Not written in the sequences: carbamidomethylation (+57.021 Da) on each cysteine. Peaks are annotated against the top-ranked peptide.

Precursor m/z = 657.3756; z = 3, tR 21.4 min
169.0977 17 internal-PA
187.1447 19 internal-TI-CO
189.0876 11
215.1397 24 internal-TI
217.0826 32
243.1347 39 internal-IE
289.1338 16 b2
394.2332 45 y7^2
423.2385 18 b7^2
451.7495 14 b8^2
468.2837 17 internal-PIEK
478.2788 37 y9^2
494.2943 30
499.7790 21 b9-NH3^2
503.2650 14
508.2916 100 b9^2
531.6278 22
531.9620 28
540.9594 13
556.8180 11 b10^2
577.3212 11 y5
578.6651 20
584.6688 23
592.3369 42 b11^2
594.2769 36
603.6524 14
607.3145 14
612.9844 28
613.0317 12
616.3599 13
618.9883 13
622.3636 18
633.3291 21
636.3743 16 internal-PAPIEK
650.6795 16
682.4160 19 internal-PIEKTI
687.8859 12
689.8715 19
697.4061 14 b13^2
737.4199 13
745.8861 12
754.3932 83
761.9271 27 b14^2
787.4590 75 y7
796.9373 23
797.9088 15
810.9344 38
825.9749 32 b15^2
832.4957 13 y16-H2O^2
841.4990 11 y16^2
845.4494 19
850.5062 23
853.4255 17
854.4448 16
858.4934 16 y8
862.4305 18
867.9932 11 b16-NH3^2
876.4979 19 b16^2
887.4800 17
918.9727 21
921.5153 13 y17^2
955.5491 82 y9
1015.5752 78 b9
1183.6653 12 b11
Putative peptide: KCKVSNKGLPAPIEKTIS
Assignment confidence: 0.99
Competing matches: -
Modifications: only the fixed ones
Monoisotopic mass: 1969.1030 Da
Matched intensity: 55%
Cleavages seen: 11 of 17
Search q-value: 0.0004
Neutral mass: 1969.105 Da
Termini: one end was not made by the enzyme
Residues the ladder does not order: K3-K7, P12-I13, I17-S18

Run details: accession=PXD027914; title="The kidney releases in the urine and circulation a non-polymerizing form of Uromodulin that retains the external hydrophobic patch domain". Origin (species): Homo sapiens. Experimental condition: method: Orbitrap Fusion Lumos, chymotrypsin digest, EThcD. Proteins were digested with chymotrypsin. Fragmentation: HCD.